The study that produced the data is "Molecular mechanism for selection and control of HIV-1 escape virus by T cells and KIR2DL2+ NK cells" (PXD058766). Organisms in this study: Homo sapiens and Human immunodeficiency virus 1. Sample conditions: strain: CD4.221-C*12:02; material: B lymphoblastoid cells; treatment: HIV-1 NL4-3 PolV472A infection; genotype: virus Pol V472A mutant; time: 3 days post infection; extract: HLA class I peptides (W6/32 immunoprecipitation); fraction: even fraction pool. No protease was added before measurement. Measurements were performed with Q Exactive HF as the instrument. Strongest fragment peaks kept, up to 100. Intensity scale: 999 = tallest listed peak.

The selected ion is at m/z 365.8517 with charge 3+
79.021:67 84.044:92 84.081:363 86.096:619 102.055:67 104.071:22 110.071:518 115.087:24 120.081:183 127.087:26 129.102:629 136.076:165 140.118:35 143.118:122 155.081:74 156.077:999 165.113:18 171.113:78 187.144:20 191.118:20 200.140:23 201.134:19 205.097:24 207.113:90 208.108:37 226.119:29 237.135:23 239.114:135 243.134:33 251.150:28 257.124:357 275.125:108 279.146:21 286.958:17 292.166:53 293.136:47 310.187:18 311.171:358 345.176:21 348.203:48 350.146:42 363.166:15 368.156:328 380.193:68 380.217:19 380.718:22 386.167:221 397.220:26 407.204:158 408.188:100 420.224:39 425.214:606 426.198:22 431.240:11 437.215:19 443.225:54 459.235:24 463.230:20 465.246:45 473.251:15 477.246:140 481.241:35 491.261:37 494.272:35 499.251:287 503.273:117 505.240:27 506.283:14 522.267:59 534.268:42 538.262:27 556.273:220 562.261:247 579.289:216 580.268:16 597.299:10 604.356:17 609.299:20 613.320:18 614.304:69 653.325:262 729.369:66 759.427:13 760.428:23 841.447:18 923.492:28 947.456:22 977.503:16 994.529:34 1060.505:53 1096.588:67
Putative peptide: EAKNPGLETH (prob. 99%)
Modifications: none; Theoretical neutral mass: 1094.5356 Da; Error: -2.2 ppm; Bond coverage: 6 of 9; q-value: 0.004; From protein: Aprataxin (APTX, Q7Z2E3); Organism: Homo sapiens; Measured neutral mass: 1094.533 Da; Order not shown by the fragments: E1-N4
Fragment assignments:
| m/z | ion |
|---|---|
| 156.077 | y_1 |
| 257.124 | y_2 |
| 386.167 | y_3 |
| 499.251 | y_4 |
| 556.273 | y_5 |
| 653.325 | y_6 |
| 443.225 | b_4 |
| 597.299 | b_6 |
| 239.114 | y_2-H2O |
| 368.156 | y_3-H2O |
| 481.241 | y_4-H2O |
| 538.262 | y_5-H2O |
| 311.171 | b_3-H2O |
| 425.214 | b_4-H2O |
| 426.198 | b_4-NH3 |
| 522.267 | b_5-H2O |
| 579.289 | b_6-H2O |
| 580.268 | b_6-NH3 |
| 102.055 | a_1 |
| 127.087 | int(PG-CO) |
| 143.118 | int(GL-CO) |
| 155.081 | int(PG) |
| 171.113 | int(GL) |
| 200.140 | int(AK) |
| 243.134 | int(LE) |
| 397.220 | int(KNPG) |
| 84.044 | immonium E-H2O |
| 84.081 | immonium K-NH3 |
| 86.096 | immonium L/I |
| 110.071 | immonium H |